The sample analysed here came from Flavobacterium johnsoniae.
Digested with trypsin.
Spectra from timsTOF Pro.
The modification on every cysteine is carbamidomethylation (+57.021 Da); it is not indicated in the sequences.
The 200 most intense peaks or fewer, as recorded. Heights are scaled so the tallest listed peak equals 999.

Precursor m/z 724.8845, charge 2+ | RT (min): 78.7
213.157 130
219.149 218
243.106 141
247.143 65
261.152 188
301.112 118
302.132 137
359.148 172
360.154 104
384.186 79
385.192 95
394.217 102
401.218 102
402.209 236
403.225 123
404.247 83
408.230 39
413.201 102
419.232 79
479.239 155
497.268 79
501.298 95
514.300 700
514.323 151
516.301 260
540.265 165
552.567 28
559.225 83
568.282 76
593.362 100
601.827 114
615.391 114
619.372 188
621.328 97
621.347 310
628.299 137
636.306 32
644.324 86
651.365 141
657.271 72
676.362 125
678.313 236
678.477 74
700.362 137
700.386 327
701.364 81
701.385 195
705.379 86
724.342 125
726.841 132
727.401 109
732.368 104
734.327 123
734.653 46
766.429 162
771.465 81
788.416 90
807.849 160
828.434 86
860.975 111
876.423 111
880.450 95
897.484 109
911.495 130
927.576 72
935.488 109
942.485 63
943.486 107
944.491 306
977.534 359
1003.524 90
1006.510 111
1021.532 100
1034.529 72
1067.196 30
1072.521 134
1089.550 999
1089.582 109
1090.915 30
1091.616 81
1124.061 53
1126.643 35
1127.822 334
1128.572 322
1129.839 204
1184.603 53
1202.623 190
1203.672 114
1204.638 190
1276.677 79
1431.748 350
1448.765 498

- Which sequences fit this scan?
  VFLFNQWLPER
Confidence in the match: 99%

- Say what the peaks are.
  [(401.218, "y_3 +PER"), (514.300, "y_4 +L"), (700.386, "y_5 +W"), (828.434, "y_6 +Q"), (942.485, "y_7 +N"), (1089.550, "y_8 +F"), (1202.623, "y_9 +L"), (601.827, "y_9++"), (247.143, "b_2 +VF"), (621.347, "b_5 +LFN"), (935.488, "b_7 +QW"), (384.186, "y_3-NH3"), (497.268, "y_4-NH3"), (1072.521, "y_8-NH3"), (1184.603, "y_9-H2O"), (732.368, "b_6-NH3"), (1128.572, "b_9-NH3"), (219.149, "a_2"), (408.230, "internal FLF"), (701.385, "y_5 13C")]

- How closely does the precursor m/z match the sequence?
  Calculation gives m/z 724.8879, hence an error of -4.7 ppm.